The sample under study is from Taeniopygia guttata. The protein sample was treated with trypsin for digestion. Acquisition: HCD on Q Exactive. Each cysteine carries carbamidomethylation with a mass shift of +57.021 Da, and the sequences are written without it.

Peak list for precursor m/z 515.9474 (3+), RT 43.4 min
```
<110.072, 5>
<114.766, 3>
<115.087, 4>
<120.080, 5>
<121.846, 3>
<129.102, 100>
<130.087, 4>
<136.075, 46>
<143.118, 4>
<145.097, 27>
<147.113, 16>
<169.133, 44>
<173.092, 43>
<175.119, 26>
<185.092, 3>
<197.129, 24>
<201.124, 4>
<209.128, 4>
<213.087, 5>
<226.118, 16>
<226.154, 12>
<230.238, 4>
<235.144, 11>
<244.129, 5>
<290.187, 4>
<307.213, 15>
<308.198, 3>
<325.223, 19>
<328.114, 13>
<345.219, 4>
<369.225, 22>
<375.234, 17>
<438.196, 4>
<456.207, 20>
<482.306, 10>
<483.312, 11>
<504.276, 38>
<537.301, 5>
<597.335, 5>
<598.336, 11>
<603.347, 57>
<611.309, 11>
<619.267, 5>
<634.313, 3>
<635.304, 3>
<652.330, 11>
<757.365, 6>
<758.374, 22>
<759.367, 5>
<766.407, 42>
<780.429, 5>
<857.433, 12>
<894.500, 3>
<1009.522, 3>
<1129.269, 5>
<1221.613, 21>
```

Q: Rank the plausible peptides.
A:
* KPVPDDKYVETVR 0.99

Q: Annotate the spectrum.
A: {"603.347": "y5", "136.075": "imm(Y)", "169.133": "int(PV-CO)", "766.407": "y6", "504.276": "y4", "175.119": "y1", "197.129": "int(PV)", "1221.613": "y10", "456.207": "int(PDDK)", "325.223": "b3", "375.234": "y3", "307.213": "b3-H2O", "328.114": "int(PDD)", "226.154": "b2", "652.330": "b6", "611.309": "y10^2", "780.429": "b7", "213.087": "int(PD)", "244.129": "y4-NH3^2", "537.301": "b5", "619.267": "int(PDDKY)", "201.124": "int(TV)", "209.128": "b2-NH3", "185.092": "int(PD-CO)", "894.500": "y7", "635.304": "b6-NH3", "634.313": "b6-H2O", "1009.522": "y8", "308.198": "b3-NH3"}
Probable co-eluting peptide: TAVCDIPPR, charge 2, m/z 514.76; its peaks: b2 173.092, y3 369.225, y4 482.306, y5 597.335, y6 757.365